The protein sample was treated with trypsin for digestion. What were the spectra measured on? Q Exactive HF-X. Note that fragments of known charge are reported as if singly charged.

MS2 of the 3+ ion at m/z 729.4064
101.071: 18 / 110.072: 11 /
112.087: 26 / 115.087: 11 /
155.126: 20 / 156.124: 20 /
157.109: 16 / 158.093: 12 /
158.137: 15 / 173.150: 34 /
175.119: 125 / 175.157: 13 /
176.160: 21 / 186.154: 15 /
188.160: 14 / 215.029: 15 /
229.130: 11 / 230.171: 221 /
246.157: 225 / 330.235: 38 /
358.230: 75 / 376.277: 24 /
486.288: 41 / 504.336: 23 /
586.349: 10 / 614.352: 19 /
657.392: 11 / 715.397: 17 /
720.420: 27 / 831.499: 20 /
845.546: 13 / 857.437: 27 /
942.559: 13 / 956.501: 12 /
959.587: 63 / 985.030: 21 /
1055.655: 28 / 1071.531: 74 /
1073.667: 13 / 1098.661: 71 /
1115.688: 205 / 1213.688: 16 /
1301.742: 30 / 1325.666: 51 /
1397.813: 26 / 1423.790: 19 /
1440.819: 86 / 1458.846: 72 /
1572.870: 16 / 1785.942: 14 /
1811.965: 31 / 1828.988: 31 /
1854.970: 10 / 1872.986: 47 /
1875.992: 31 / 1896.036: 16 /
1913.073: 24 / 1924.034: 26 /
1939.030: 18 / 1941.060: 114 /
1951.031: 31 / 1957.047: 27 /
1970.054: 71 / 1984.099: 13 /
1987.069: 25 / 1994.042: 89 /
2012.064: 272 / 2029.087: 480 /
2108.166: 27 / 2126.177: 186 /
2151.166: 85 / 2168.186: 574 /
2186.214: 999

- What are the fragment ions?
  101.071: Q immonium, 112.087: R-NH3 immonium, 157.109: y(1)-H2O, 158.093: y(1)-NH3, 175.119: y(1), 229.130: y(2)-NH3, 230.171: tag ion, 246.157: y(2), 330.235: a(1), 358.230: b(1), 486.288: b(2), 586.349: a(3), 614.352: b(3), 720.420: y(10)-H2O++, 845.546: y(5), 857.437: b(5), 942.559: y(6)-NH3, 956.501: b(6), 959.587: y(6), 1071.531: b(7), 1098.661: y(7)-NH3, 1115.688: y(7), 1213.688: y(8)-NH3, 1440.819: y(10)-NH3, 1572.870: y(11), 1811.965: y(13)-NH3, 1828.988: y(13), 1913.073: a(12), 1924.034: b(12)-NH3, 1941.060: b(12), 2186.214: precursor

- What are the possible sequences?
  [+229.1629]-QQQDQVDRNIK[+229.1629]EAR 99%

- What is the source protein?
  Non-POU domain-containing octamer-binding protein (NONO, Q15233), residues 280 to 293.